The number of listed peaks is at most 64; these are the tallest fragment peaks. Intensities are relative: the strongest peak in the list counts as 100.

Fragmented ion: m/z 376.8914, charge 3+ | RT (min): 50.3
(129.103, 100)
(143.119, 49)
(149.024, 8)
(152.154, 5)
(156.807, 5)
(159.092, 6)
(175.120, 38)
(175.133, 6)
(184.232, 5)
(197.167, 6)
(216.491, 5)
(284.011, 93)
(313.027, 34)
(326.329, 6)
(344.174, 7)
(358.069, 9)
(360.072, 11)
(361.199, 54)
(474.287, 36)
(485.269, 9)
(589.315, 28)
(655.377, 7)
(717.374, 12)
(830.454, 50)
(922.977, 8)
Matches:
1) [Acetyl]-KKLQDLWR (98%)
PTMs: acetylation on the N-terminus
Chemical formula: C52H85N15O13
Calculated mass: 1127.6451 Da
Cleavages seen: 6 of 7
Order not shown by the fragments: K1-K2
Fragment matches:
a1: 143.119
imm(W): 159.092
y1: 175.120
y2-NH3: 344.174
y2: 361.199
y3: 474.287
y4: 589.315
b5: 655.377
y5: 717.374
y6: 830.454

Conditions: Species: Homo sapiens. Fragmentation used: HCD.